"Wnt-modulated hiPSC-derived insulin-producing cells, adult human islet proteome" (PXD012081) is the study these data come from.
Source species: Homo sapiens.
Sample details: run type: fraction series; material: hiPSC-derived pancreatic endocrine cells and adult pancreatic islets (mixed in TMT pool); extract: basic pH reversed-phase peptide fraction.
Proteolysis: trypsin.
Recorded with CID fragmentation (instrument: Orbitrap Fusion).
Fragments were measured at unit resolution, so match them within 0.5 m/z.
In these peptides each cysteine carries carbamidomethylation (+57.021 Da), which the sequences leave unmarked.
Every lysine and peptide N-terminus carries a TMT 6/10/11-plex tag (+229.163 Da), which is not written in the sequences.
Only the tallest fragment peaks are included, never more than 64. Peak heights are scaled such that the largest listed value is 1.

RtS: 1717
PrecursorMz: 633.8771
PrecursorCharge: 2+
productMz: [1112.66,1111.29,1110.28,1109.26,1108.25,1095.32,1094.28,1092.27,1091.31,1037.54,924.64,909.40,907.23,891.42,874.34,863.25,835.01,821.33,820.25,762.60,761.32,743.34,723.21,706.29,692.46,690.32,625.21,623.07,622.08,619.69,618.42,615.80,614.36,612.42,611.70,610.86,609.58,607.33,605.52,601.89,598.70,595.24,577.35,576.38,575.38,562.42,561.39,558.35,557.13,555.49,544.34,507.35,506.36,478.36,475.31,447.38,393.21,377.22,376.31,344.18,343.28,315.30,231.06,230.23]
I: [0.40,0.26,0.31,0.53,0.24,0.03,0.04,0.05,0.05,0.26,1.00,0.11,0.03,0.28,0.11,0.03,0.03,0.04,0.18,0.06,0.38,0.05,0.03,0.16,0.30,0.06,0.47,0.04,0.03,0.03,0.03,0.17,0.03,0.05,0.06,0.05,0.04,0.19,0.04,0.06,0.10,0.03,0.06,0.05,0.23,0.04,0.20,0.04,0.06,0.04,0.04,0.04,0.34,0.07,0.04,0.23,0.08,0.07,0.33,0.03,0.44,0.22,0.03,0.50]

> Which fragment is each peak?
625.21 is parent-H2O²⁺, 761.32 is y5, 506.36 is b2, 376.31 is y1, 692.46 is b4, 891.42 is b6, 447.38 is y2, 575.38 is y3, 820.25 is b5, 874.34 is y6 or b6-NH3, 393.21 is b1, 478.36 is a2, 377.22 is y1 M+1, 577.35 is b3, 690.32 is y4, 743.34 is y5-H2O, 576.38 is y3 M+1, 507.35 is b2 M+1, 821.33 is b5 M+1

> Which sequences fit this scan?
YLADQAK, probability 85% / IYEANAK, probability 15%
The evidence is split between these peptides.

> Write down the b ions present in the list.
b1, b2, b3, b4, b5 and b6.